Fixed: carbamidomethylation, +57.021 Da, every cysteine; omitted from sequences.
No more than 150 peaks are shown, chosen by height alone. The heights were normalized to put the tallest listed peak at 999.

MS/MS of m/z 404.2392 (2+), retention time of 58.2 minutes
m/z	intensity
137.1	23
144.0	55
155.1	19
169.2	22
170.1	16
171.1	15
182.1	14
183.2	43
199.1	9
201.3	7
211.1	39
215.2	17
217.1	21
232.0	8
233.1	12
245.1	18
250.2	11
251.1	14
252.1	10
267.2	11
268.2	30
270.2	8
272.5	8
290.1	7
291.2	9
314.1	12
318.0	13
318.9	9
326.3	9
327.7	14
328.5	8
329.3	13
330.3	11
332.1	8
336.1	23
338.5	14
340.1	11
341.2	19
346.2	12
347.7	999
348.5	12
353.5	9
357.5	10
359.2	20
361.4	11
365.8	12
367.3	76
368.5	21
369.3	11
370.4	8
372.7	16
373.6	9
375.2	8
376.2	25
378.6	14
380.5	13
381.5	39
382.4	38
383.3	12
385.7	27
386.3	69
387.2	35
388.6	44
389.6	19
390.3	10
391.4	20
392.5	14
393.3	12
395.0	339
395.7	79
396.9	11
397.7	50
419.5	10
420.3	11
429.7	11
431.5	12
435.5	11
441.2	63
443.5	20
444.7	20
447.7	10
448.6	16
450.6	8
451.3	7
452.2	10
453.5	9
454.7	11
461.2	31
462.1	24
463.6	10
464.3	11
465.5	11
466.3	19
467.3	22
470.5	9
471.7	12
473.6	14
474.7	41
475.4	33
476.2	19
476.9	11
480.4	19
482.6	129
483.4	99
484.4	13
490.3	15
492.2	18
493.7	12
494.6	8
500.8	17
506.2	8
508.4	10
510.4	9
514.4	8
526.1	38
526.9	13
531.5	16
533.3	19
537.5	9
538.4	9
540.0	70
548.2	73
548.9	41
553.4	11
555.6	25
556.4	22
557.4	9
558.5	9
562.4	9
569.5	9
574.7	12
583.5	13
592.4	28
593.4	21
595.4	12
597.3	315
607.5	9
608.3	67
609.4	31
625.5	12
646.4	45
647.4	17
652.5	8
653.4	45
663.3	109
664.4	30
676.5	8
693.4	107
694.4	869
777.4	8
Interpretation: LPDDVLK[+8.0142]
Estimated probability: 99%
Modified residues: a heavy SILAC label on K7
Intensity explained: 50%
Bond coverage: 5 of 6
Protein: ATP-dependent Clp protease ATP-binding subunit ClpL (clpL, Q99R88)
Protein positions: 287-293
Protein's organism: Staphylococcus aureus
Precursor neutral mass: 806.464 Da
Fragment matches:
268.2  y2
367.3  y3
597.3  y5
694.4  y6
347.7  y6++
211.1  b2
441.2  b4
653.4  b6
137.1  y1-H2O
183.2  a2
395.0  precursor-H2O++
368.5  y3 isotope

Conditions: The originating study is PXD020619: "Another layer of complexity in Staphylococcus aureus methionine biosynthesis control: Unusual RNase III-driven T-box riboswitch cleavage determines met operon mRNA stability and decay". Sample: Staphylococcus aureus subsp. aureus str. Newman. The enzyme used for digestion was trypsin. The experiment used CID for fragmentation. Fragments were measured at unit resolution, so match them within 0.5 m/z.